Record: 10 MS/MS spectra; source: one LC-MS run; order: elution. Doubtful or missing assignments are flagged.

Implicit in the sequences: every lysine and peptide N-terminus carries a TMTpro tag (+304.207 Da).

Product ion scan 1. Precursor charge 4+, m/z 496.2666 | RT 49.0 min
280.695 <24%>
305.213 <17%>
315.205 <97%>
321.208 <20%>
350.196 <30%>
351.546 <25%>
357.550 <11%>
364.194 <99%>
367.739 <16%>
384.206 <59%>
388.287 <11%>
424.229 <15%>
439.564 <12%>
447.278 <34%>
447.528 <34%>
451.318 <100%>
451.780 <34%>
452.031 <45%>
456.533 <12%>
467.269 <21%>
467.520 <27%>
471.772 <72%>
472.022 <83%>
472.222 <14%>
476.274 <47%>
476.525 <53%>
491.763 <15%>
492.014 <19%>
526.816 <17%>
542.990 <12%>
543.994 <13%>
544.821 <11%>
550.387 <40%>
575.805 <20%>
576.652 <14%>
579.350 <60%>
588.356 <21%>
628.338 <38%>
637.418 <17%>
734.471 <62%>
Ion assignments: 280.695: b(2)++ | 305.213: tag ion | 315.205: b(3)-H3PO4++ | 364.194: b(3)++ | 367.739: y(4)++ | 451.318: y(1) | 471.772: parent-H3PO4++++ | 472.022: parent-H3PO4++++ iso1 | 491.763: parent-H2O++++ | 492.014: parent-NH3++++ | 550.387: y(2) | 575.805: b(7)-H3PO4++ | 579.350: y(8)-H3PO4++ | 628.338: y(8)++ | 637.418: y(3) | 734.471: y(4)
Putative peptide: VRS[+79.9663]PTRS[+79.9663]PSVK
Certainty: fairly confident, 90%
Lower-ranked matches: VRS[+79.9663]PT[+79.9663]RSPSVK (doubtful, 5%)

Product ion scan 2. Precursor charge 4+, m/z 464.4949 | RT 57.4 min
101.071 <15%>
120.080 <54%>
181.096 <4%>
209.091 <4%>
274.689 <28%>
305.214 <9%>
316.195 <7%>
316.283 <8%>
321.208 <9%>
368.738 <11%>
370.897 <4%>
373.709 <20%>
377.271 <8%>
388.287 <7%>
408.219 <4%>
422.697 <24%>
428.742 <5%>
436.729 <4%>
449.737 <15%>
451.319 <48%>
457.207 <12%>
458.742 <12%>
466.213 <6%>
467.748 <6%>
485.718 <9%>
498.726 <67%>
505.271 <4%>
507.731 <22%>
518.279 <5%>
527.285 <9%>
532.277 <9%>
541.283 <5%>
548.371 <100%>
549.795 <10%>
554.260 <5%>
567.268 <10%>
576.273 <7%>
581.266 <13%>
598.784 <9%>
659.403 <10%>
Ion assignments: 101.071: Q immonium | 120.080: F immonium | 274.689: y(2)++ | 305.214: tag ion | 316.195: b(3)-H3PO4++ | 373.709: b(4)-H3PO4++ | 422.697: b(4)++ | 451.319: y(1) | 457.207: b(5)-H2O++ | 466.213: b(5)++ | 467.748: b(6)-H3PO4++ | 507.731: b(6)-H2O++ | 541.283: b(7)-H3PO4++ | 548.371: y(2) | 581.266: b(7)-H2O++ | 659.403: y(3)-NH3
Putative peptide: RTS[+79.9663]DSTFQPK
Certainty: leaning, 70%
Lower-ranked matches: RT[+79.9663]SDSTFQPK (doubtful, 30%)

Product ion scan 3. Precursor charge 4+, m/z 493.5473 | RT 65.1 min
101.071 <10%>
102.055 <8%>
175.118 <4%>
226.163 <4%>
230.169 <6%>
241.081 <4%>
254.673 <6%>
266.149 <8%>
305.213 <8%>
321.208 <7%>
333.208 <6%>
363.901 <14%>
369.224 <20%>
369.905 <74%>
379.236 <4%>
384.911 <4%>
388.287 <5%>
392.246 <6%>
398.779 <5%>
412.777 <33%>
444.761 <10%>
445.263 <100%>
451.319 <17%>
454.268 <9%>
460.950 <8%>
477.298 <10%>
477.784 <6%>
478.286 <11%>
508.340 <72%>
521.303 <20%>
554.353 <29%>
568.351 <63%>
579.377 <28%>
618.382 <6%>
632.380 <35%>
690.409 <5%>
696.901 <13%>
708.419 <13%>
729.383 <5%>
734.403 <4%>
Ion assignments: 101.071: Q immonium | 102.055: E immonium | 226.163: y(1)++ | 254.673: y(2)++ | 305.213: tag ion | 392.246: b(1) | 412.777: b(2)++ | 451.319: y(1) | 477.298: b(3)++ | 508.340: y(2) | 568.351: b(5)++ | 579.377: y(3) | 632.380: b(6)++ | 690.409: y(4)-H2O | 696.901: b(7)++ | 708.419: y(4)
Putative peptide: SKES[-18.0106]LQEAGK
Certainty: fairly confident, 85%

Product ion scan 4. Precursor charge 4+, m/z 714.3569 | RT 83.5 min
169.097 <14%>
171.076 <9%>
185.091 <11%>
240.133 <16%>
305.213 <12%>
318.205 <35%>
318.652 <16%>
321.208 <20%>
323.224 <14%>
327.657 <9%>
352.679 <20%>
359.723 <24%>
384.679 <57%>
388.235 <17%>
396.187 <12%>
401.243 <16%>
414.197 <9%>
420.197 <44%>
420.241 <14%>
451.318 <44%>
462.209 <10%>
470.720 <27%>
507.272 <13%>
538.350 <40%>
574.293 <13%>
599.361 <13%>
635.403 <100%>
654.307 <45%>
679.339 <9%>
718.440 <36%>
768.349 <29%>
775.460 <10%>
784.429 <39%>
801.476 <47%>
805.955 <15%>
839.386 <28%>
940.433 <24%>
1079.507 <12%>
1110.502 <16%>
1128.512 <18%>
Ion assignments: 169.097: int PA | 185.091: int SP | 240.133: int PAA | 305.213: tag ion | 318.205: y(3)++ | 359.723: y(4)-H3PO4++ | 414.197: int PAASS | 420.241: b(1) | 451.318: y(1) | 507.272: b(2) | 538.350: y(2) | 635.403: y(3) | 654.307: b(3) | 718.440: y(4)-H3PO4 | 768.349: b(4) | 839.386: b(5) | 940.433: b(6) | 1110.502: b(8)-H2O | 1128.512: b(8)
Putative peptide: DSM[+15.9949]NATSTPAASSPSVLTT[+79.9663]PSK
Certainty: fairly confident, 95%

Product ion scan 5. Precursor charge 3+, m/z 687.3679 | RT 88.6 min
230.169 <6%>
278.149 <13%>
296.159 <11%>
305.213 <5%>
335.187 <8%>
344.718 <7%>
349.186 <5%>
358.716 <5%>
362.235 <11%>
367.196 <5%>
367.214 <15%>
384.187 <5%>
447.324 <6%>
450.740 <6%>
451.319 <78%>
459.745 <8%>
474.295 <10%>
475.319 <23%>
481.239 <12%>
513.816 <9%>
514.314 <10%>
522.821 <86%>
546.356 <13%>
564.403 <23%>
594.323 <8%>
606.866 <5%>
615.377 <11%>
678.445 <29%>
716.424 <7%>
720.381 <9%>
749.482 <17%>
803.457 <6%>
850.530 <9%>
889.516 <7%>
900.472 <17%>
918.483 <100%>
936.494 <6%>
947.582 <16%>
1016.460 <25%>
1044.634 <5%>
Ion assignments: 278.149: int PPT-H2O | 296.159: int PPT | 305.213: tag ion | 362.235: b(1) | 367.196: int PPTA | 384.187: int PTAN | 447.324: a(2) | 451.319: y(1) | 474.295: y(6)++ | 475.319: b(2) | 481.239: int PPTAN | 513.816: y(7)-H2O++ | 514.314: y(7)-H2O++ iso1 | 522.821: y(7)++ | 546.356: b(3) | 564.403: y(2) | 594.323: int PPTANI | 615.377: b(4)-H3PO4 | 678.445: y(3) | 716.424: b(5)-H3PO4 | 749.482: y(4) | 803.457: b(6)-H3PO4 | 850.530: y(5) | 918.483: b(7)-H3PO4 | 947.582: y(6) | 1016.460: b(7) | 1044.634: y(7)
Putative peptide: GIAS[+79.9663]TSDPPTANIK
Certainty: leaning, 80%
Lower-ranked matches: GIAST[+79.9663]SDPPTANIK (doubtful, 15%)

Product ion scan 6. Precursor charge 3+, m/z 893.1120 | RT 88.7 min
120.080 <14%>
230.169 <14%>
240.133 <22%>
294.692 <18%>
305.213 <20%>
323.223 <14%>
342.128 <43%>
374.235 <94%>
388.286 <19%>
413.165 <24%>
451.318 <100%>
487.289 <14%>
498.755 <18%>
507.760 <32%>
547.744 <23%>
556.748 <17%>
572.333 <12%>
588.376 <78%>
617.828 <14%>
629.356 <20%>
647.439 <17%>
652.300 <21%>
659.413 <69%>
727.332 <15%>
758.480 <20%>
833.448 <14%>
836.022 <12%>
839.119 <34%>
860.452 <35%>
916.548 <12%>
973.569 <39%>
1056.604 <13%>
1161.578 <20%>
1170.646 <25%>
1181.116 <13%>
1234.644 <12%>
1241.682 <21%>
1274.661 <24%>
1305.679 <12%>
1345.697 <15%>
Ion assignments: 120.080: F immonium | 294.692: y(2)++ | 305.213: tag ion | 451.318: y(1) | 487.289: y(7)++ | 572.333: b(3)-H3PO4 | 588.376: y(2) | 617.828: y(9)++ | 629.356: b(4)-H3PO4 | 652.300: b(3)-H2O | 659.413: y(3) | 727.332: b(4) | 758.480: y(4) | 860.452: parent-H3PO4+++ | 916.548: y(6) | 973.569: y(7) | 1056.604: y(8)-CH4SO | 1161.578: b(9)-H3PO4 | 1170.646: y(9)-CH4SO | 1234.644: y(9) | 1241.682: y(10)-CH4SO | 1274.661: b(10)-H3PO4 | 1305.679: y(10) | 1345.697: b(11)-H3PO4
Putative peptide: S[+79.9663]PTGPSNSFLANM[+15.9949]GGTVAHK
Certainty: confident, 99%

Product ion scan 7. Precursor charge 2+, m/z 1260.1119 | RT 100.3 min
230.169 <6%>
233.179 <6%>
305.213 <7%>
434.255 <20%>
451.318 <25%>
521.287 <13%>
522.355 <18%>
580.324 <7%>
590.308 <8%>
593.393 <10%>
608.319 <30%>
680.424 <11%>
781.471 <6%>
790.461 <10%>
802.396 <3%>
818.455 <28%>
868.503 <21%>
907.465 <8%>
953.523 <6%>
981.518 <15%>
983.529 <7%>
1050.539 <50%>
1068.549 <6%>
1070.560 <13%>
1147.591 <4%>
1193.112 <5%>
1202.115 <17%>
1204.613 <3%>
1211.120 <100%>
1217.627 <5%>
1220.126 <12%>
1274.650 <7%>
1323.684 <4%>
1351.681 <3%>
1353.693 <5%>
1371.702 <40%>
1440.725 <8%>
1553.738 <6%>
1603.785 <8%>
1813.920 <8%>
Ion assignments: 305.213: tag ion | 434.255: b(1) | 451.318: y(1) | 521.287: b(2) | 522.355: y(2) | 580.324: a(3) | 590.308: b(3)-H2O | 593.393: y(3) | 608.319: b(3) | 680.424: y(4) | 781.471: y(5) | 790.461: a(5) | 802.396: y(13)-H3PO4++ | 818.455: b(5) | 868.503: y(6) | 907.465: y(15)-H3PO4++ | 953.523: a(6) | 981.518: b(6) | 983.529: y(7) | 1050.539: b(7)-H3PO4 | 1070.560: y(8) | 1147.591: b(8)-H3PO4 | 1204.613: b(9)-H3PO4 | 1211.120: parent-H3PO4++ | 1217.627: y(9) | 1274.650: y(10) | 1351.681: b(10)-H3PO4 | 1353.693: y(11)-H2O | 1371.702: y(11) | 1440.725: y(12)-H3PO4 | 1553.738: b(12)-H3PO4 | 1603.785: y(13)-H3PO4 | 1813.920: y(15)-H3PO4
Putative peptide: ESSPLYS[+79.9663]PGFSDSTSAAK
Certainty: confident, 98%

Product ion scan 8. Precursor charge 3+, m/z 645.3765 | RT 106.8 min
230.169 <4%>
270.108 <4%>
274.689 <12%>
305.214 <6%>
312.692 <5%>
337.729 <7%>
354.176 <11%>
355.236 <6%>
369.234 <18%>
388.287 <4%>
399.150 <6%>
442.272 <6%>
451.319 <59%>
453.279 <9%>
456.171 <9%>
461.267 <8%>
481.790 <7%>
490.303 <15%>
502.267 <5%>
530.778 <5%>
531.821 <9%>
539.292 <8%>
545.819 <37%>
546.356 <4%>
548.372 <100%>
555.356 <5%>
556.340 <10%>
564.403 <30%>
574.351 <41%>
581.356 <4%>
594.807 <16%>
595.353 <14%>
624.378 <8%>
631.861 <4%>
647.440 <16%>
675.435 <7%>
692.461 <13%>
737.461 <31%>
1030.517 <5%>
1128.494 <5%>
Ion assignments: 274.689: y(2)++ | 305.214: tag ion | 312.692: b(3)-H3PO4++ | 354.176: int PAGQ | 369.234: b(4)-H3PO4++ | 442.272: b(1) | 451.319: y(1) | 453.279: b(6)-H3PO4++ | 481.790: b(7)-H3PO4++ | 502.267: b(6)++ | 530.778: b(7)++ | 545.819: b(8)-H3PO4++ | 548.372: y(2) | 555.356: b(2) | 594.807: b(8)++ | 595.353: b(9)-H3PO4++ | 624.378: b(3)-H3PO4 | 647.440: y(3) | 737.461: b(4)-H3PO4
Putative peptide: HLS[+79.9663]LPAGQVVPK
Certainty: confident, 99%

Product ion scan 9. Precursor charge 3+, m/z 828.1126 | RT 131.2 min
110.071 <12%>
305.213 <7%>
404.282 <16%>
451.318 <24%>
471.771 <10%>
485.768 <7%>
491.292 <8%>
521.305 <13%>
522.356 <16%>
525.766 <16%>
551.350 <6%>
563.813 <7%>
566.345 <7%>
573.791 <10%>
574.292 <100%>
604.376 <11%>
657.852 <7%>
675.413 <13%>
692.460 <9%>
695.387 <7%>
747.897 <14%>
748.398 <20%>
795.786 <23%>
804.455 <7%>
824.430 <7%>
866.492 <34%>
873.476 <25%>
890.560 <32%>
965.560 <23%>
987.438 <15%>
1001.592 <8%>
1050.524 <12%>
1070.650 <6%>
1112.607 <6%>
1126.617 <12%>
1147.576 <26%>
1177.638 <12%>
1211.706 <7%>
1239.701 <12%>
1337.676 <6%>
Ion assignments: 110.071: H immonium | 305.213: tag ion | 404.282: b(1) | 451.318: y(1) | 522.356: y(2) | 551.350: b(2) | 657.852: b(9)++ | 692.460: y(4) | 747.897: b(11)-H3PO4++ | 748.398: b(11)-H3PO4++ iso1 | 866.492: b(5) | 890.560: y(6) | 965.560: b(6) | 1070.650: y(8)-H3PO4 | 1177.638: b(8)
Putative peptide: VFSLDVPDHPT[+79.9663]PTGLAK
Certainty: confident, 99%

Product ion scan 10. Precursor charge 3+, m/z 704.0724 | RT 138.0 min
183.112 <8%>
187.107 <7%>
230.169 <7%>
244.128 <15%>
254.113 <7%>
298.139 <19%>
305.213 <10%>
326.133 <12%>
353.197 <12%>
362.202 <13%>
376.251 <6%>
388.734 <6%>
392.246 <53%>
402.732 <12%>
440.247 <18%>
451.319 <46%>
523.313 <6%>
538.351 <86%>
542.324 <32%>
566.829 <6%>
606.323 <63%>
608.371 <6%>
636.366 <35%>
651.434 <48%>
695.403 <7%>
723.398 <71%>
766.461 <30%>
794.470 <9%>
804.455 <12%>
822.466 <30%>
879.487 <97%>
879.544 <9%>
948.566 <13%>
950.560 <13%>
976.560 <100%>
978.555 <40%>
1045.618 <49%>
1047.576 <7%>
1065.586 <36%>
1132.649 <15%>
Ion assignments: 183.112: int S[-18.0106]L | 187.107: int SV | 244.128: int SVG | 254.113: int SPS[-18.0106] | 298.139: int S[-18.0106]LD | 305.213: tag ion | 392.246: b(1) | 451.319: y(1) | 523.313: y(7)++ | 538.351: y(2) | 566.829: y(8)++ | 608.371: a(3) | 636.366: b(3) | 651.434: y(3) | 695.403: a(4) | 723.398: b(4) | 766.461: y(4) | 794.470: a(5) | 804.455: b(5)-H2O | 822.466: b(5) | 879.487: b(6) | 879.544: y(5) | 948.566: y(6) | 950.560: a(7) | 978.555: b(7) | 1045.618: y(7) | 1047.576: b(8)-H2O | 1065.586: b(8) | 1132.649: y(8)
Putative peptide: SPFSVGVSPS[-18.0106]LDLSK
Certainty: fairly confident, 90%

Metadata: The sample: fraction: 1. The sample was digested using trypsin. The spectra were recorded with HCD fragmentation.